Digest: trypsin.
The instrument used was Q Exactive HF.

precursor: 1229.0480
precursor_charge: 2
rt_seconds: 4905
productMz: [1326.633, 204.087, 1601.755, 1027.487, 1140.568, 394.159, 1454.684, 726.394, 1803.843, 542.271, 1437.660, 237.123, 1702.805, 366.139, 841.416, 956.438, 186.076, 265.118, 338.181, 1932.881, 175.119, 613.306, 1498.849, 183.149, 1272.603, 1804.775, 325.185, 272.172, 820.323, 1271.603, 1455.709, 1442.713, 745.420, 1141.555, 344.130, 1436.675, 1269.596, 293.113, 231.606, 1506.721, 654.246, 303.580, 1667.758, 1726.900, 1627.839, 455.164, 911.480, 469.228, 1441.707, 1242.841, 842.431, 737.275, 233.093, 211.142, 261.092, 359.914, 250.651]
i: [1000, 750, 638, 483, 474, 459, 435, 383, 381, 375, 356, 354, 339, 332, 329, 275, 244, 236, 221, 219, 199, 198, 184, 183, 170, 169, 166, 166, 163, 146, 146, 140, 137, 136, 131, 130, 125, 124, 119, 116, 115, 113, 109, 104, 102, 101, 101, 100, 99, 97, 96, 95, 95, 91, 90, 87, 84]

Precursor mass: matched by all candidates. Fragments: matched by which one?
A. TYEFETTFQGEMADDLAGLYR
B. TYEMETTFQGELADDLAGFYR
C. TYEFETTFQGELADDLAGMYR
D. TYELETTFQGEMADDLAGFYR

Candidate B. Matched b and y ion counts: 4 for A, 19 for B, 5 for C and 10 for D.

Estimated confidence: 99%
Interpreted peaks: y1 at 175.119 | internal EM-CO at 233.093 | a2 at 237.123 | internal EM at 261.092 | b2 at 265.118 | internal YE at 293.113 | y2 at 338.181 | b3 at 394.159 | y4 at 542.271 | y5 at 613.306 | b5 at 654.246 | y6 at 726.394 | b6-H2O at 737.275 | y7 at 841.416 | y8 at 956.438 | y9 at 1027.487 | y10 at 1140.568 | y11 at 1269.596 | y12 at 1326.633 | y13-H2O at 1436.675 | y13-NH3 at 1437.660 | y13 at 1454.684 | y14 at 1601.755 | y15 at 1702.805 | y16 at 1803.843 | y17 at 1932.881